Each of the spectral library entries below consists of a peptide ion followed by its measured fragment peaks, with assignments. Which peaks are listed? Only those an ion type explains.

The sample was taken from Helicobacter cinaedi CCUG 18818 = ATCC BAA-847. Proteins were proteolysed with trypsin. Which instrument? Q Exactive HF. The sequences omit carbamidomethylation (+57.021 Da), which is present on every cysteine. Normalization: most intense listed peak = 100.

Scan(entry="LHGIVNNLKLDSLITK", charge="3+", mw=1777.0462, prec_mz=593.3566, peak_mz=np.array([110.072, 129.102, 130.086, 143.118, 147.113, 171.113, 214.119, 223.155, 230.150, 248.161, 251.150, 298.140, 308.171, 316.150, 361.245, 421.254, 429.232, 459.288, 520.324, 555.662, 561.357, 609.359, 634.366, 676.388, 679.401, 720.418, 731.386, 748.407, 764.458, 789.474, 861.493, 917.568]), I=np.array([55, 90, 20, 23, 43, 12, 9, 32, 17, 74, 100, 11, 30, 11, 14, 14, 11, 9, 11, 40, 15, 10, 11, 19, 14, 9, 8, 41, 30, 53, 17, 41]), annotation=["immonium H", "y1-H2O", "y1-NH3", "int GI-CO", "y1", "int GI", "int VN", "a2", "y2-H2O", "y2", "b2", "int LDS-H2O", "b3", "int LDS", "y3", "b4", "int LDSL", "y8^2", "b5", "y15^3", "y5", "b11^2", "b6", "y6", "y12^2", "a7", "b7-NH3", "b7", "y14^2", "y7", "b8", "y8"])
Est. probability: 99%

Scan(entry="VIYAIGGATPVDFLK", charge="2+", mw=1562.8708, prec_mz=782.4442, peak_mz=np.array([120.081, 129.102, 130.086, 136.076, 147.113, 169.133, 171.113, 185.165, 197.129, 207.113, 213.160, 235.108, 249.159, 260.197, 277.154, 287.136, 312.155, 348.192, 376.225, 405.211, 407.265, 413.201, 419.265, 447.260, 459.220, 504.283, 522.292, 572.308, 700.407, 718.413, 819.461, 890.501, 947.519, 986.529, 1004.540, 1117.625, 1188.663, 1351.726]), I=np.array([6, 6, 3, 39, 8, 4, 3, 52, 4, 16, 62, 33, 4, 5, 10, 5, 20, 32, 56, 3, 18, 3, 16, 39, 13, 4, 22, 8, 4, 64, 18, 7, 28, 7, 100, 30, 15, 9]), annotation=["immonium F", "y1-H2O", "y1-NH3", "immonium Y", "y1", "int PV-CO", "int IG", "a2", "int PV", "int YA-CO", "b2", "int YA", "int IY-CO", "y2", "int IY", "int GGAT", "int PVD", "int IYA", "b3", "int YAIG", "y3", "int TPVD", "a4", "b4", "int PVDF", "y4-H2O", "y4", "int PVDFL", "y6-H2O", "y6", "y7", "y8", "y9", "y10-H2O", "y10", "y11", "y12", "y13"])
Est. probability: 99%

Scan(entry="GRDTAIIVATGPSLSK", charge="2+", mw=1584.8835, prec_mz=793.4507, peak_mz=np.array([129.102, 130.086, 147.113, 167.082, 185.092, 197.104, 216.135, 224.104, 234.145, 242.114, 329.157, 343.161, 347.228, 385.211, 413.745, 449.263, 484.217, 501.242, 519.290, 531.313, 570.326, 586.333, 588.336, 614.326, 689.380, 699.417, 727.408, 760.420, 784.443, 798.480, 826.480, 859.486, 869.520, 897.513, 970.570, 972.572, 980.555, 998.562, 1055.579, 1211.666, 1221.660, 1239.677, 1324.756, 1352.751]), I=np.array([45, 22, 41, 10, 12, 15, 17, 17, 78, 15, 19, 10, 27, 10, 16, 14, 10, 13, 12, 45, 10, 18, 63, 39, 49, 20, 83, 55, 50, 33, 100, 47, 19, 91, 19, 24, 17, 70, 94, 11, 26, 28, 45, 24]), annotation=["y1-H2O", "y1-NH3", "y1", "int PS-H2O", "int PS", "b2-NH3", "y2-H2O", "int GPS-H2O", "y2", "int GPS", "b3", "int TGPS", "y3", "int PSLS", "b8^2", "b9^2", "b5-NH3", "b5", "b11-H2O^2", "y5", "y6-H2O", "a6", "y6", "b6", "y7", "a7", "b7", "y8", "precursor-H2O^2", "a8", "b8", "y9", "a9", "b9", "a10", "y10", "b10-H2O", "b10", "b11", "a13", "b13-H2O", "b13", "a14", "b14"])
Est. probability: 99%

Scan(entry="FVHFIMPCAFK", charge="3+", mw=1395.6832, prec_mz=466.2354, peak_mz=np.array([104.053, 110.071, 120.081, 129.103, 130.086, 311.654, 329.129, 384.202, 503.275, 525.250, 531.273, 622.303, 644.353]), I=np.array([52, 41, 74, 28, 31, 19, 50, 92, 25, 29, 78, 100, 24]), annotation=["immonium M", "immonium H", "immonium F", "y1-H2O", "y1-NH3", "y5^2", "int PCA", "b3", "a4", "y4", "b4", "y5", "b5"])
Est. probability: 99%

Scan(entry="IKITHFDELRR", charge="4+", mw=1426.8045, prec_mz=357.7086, peak_mz=np.array([102.055, 110.072, 112.087, 120.081, 158.092, 175.119, 222.656, 239.114, 285.134, 287.177, 324.838, 344.693, 418.225, 438.914, 478.242, 486.756, 528.275, 528.769, 537.278, 573.345, 593.823, 671.347, 818.415, 835.432]), I=np.array([13, 38, 10, 38, 11, 67, 44, 31, 8, 37, 27, 9, 48, 10, 13, 38, 11, 19, 100, 8, 49, 10, 15, 9]), annotation=["immonium E", "immonium H", "immonium R-NH3", "immonium F", "y1-NH3", "y1", "y3^2", "int TH", "int HF", "y4^2", "y7^3", "y5^2", "y6^2", "y10^3", "y7-NH3^2", "y7^2", "y8-H2O^2", "y8-NH3^2", "y8^2", "y4", "y9^2", "y5-NH3", "y6-NH3", "y6"])
Est. probability: 99%